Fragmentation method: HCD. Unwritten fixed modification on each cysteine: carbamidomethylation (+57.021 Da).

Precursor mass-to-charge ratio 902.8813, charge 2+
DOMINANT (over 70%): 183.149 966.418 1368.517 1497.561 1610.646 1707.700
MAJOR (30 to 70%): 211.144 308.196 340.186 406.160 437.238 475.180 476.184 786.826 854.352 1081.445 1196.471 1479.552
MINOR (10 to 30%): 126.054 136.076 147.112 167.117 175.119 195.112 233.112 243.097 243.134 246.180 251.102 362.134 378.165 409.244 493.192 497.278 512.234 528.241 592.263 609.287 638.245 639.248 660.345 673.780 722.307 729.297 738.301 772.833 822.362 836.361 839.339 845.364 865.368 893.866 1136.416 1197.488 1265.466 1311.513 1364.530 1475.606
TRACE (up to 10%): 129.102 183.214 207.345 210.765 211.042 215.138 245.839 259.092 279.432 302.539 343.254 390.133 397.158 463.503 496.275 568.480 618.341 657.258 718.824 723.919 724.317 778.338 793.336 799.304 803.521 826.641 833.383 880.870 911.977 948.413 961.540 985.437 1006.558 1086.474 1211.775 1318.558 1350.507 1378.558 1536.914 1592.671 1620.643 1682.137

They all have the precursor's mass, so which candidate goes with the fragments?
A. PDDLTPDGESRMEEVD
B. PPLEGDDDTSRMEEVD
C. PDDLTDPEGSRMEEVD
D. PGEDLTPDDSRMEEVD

(B)

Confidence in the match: 0.99
Ion assignments:
a2: 167.117
internal PL-CO: 183.149
b2: 195.112
internal PL: 211.144
internal LE-CO: 215.138
y2: 233.112
internal LE: 243.134
internal EE: 259.092
b3: 308.196
internal PLE: 340.186
internal MEE: 390.133
a4: 409.244
b4: 437.238
internal PLEGD: 512.234
b11 2+: 592.263
b6: 609.287
b13 2+: 722.307
b7: 724.317
y6: 778.338
b14 2+: 786.826
b15 2+: 836.361
b8: 839.339
y15 2+: 854.352
y7: 865.368
parent-H2O 2+: 893.866
y8-H2O: 948.413
y8: 966.418
y9: 1081.445
y10: 1196.471
y12-H2O: 1350.507
y12: 1368.517
y13-H2O: 1479.552
y13: 1497.561
y14: 1610.646
y15: 1707.700